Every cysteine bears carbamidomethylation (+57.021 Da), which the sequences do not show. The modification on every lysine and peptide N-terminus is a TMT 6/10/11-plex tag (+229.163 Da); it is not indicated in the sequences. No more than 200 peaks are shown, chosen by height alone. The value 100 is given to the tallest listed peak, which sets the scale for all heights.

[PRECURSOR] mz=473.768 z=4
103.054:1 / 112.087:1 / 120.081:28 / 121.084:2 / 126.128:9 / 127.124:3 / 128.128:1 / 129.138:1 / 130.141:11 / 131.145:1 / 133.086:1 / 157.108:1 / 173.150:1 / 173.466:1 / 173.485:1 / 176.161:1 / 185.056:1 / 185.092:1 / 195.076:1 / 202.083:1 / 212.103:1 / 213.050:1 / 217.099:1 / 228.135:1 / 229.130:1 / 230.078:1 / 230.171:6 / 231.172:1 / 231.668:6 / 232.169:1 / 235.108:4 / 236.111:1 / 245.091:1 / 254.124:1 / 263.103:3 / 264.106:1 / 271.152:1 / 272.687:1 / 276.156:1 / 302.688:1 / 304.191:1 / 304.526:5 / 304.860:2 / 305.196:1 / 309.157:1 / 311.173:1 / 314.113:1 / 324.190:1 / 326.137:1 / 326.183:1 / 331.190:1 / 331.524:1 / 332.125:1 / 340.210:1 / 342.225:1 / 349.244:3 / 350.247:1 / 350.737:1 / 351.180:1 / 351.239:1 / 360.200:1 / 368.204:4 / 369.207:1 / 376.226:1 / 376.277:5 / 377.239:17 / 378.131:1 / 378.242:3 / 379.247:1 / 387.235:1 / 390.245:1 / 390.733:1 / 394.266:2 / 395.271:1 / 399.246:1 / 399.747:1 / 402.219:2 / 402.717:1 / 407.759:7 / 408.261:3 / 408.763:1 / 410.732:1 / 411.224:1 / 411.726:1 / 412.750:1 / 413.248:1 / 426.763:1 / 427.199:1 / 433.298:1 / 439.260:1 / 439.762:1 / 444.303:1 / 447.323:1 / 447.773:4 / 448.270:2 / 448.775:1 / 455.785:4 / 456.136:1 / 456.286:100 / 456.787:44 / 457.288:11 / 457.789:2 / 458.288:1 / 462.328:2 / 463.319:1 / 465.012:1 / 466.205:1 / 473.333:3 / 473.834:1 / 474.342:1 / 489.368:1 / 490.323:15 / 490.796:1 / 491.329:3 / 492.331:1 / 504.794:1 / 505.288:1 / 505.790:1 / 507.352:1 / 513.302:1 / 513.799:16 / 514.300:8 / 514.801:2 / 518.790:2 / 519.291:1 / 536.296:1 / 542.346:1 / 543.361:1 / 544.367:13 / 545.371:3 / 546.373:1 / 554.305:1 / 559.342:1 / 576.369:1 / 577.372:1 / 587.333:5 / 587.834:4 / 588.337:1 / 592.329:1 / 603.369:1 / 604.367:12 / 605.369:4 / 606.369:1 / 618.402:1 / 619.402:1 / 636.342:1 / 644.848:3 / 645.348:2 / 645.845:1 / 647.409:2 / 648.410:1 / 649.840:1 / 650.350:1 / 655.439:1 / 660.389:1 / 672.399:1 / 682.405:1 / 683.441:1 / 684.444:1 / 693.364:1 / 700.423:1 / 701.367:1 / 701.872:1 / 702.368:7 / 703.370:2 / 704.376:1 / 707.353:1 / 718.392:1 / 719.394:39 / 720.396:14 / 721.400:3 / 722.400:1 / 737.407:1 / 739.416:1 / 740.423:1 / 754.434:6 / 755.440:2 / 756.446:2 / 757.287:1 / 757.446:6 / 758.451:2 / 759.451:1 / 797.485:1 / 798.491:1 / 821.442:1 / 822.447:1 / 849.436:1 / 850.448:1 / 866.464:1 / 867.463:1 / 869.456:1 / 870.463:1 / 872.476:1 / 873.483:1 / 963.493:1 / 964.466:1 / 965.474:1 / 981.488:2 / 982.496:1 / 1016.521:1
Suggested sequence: FINDFDPNRPAK
Confidence in the match: confident
Next best: none
PTMs: only the fixed ones
Theoretical neutral mass: 1891.0358 Da
Cleavages seen: 10 of 11
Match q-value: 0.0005
Protein match: Pherophorin domain-containing protein (CHLRE_06g272250v5, A0A2K3DNE7)
Measured neutral mass: 1891.043 Da
Peak labels: 376.277 y_1, 544.367 y_3, 272.687 y_3^2+, 350.737 y_4^2+, 407.759 y_5^2+, 456.286 y_6^2+, 304.526 y_6^3+, 513.799 y_7^2+, 587.333 y_8^2+, 644.848 y_9^2+, 377.239 b_1, 490.323 b_2, 604.367 b_3, 719.394 b_4, 866.464 b_5, 981.488 b_6, 683.441 y_4-NH3, 342.225 y_4-NH3^2+, 797.485 y_5-NH3, 399.246 y_5-NH3^2+, 447.773 y_6-NH3^2+, 504.794 y_7-H2O^2+, 505.288 y_7-NH3^2+, 702.368 b_4-NH3, 849.436 b_5-NH3, 964.466 b_6-NH3, 349.244 a_1, 462.328 a_2, 576.369 a_3, 202.083 int ND-CO, 212.103 int PN, 228.135 int IN, 230.078 int ND, 235.108 int DF-CO, 263.103 int DF, 271.152 int NR, 368.204 int PNR, 378.131 int DFD, 536.296 int PNRPA, 112.087 immonium R-NH3, 120.081 immonium F, 230.171 whole tag, 126.128 reporter, 127.124 reporter, 128.128 reporter, 129.138 reporter, 130.141 reporter, 131.145 reporter, 121.084 immonium F isotope, 231.172 whole tag isotope, 236.111 int DF-CO isotope, 264.106 int DF isotope, 304.860 y_6^3+ isotope, 305.196 y_6^3+ 2nd isotope, 350.247 a_1 isotope, 351.239 y_4^2+ isotope, 369.207 int PNR isotope, 378.242 b_1 isotope, 379.247 b_1 2nd isotope, 399.747 y_5-NH3^2+ isotope, 408.261 y_5^2+ isotope, 408.763 y_5^2+ 2nd isotope, 456.787 y_6^2+ isotope, 457.288 y_6^2+ 2nd isotope, 457.789 y_6^2+ 3rd isotope, 491.329 b_2 isotope, 492.331 b_2 2nd isotope, 505.790 y_7-NH3^2+ isotope, 514.300 y_7^2+ isotope, 514.801 y_7^2+ 2nd isotope, 545.371 y_3 isotope, 546.373 y_3 2nd isotope, 577.372 a_3 isotope, 587.834 y_8^2+ isotope, 588.337 y_8^2+ 2nd isotope, 605.369 b_3 isotope, 606.369 b_3 2nd isotope, 645.348 y_9^2+ isotope, 645.845 y_9^2+ 2nd isotope, 684.444 y_4-NH3 isotope, 703.370 b_4-NH3 isotope, 704.376 b_4-NH3 2nd isotope, 720.396 b_4 isotope, 721.400 b_4 2nd isotope, 722.400 b_4 3rd isotope, 798.491 y_5-NH3 isotope, 867.463 b_5 isotope, 965.474 b_6-NH3 isotope, 982.496 b_6 isotope

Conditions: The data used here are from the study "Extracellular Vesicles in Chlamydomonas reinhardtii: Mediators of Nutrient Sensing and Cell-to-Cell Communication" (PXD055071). The sample was taken from Chlamydomonas reinhardtii. Enzyme used for proteolysis: trypsin. Recorded with HCD fragmentation (instrument: Orbitrap Fusion).